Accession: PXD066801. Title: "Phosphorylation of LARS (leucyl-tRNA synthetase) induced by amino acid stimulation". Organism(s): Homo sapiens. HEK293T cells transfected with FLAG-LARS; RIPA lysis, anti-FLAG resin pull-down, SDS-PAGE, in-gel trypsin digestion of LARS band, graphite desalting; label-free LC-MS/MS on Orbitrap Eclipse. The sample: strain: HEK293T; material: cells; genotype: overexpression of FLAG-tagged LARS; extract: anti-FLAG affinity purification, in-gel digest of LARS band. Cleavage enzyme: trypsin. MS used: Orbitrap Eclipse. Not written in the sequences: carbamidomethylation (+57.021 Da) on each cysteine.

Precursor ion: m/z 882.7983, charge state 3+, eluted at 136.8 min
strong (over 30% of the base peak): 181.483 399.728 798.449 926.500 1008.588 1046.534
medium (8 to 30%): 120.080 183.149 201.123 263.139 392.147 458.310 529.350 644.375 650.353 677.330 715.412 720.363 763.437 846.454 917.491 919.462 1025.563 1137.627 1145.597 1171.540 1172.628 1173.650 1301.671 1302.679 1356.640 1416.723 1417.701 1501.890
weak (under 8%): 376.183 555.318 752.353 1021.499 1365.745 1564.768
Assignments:
* 644.375 = y6
* 798.449 = y8 +PG
* 399.728 = y8++
* 1008.588 = y10 +PI
* 1137.627 = y11 +E
* 1365.745 = y13 +DL
* 1145.597 = y21++
* 720.363 = b7
* 1021.499 = b10 +PGF
* 677.330 = internal PGFFLD
* 120.080 = imm. F
Proposed sequence: VASVYEAPGFFLDLEPIPGALDAVR, probability 90%
Formula: C124H188N28O36 | Theoretical neutral mass: 2645.3741 Da | Precursor error: -0.4 ppm | Explained intensity: 40% | Bond coverage: 8 of 24 | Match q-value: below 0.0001 | From protein: 5'(3')-deoxyribonucleotidase, cytosolic type (NT5C, Q8TCD5) | Position in protein: 61-85 | Organism: Homo sapiens | Observed mass: 2645.373 Da
Likely interfering peptide: LALADAGDTVEDANFVEAMADAGILR, charge 3, m/z 883.43; its peaks: y4 458.310, y5 529.350, b6 555.318, y7 715.412, y8 846.454, y9 917.491, y10 1046.534, b14 1356.640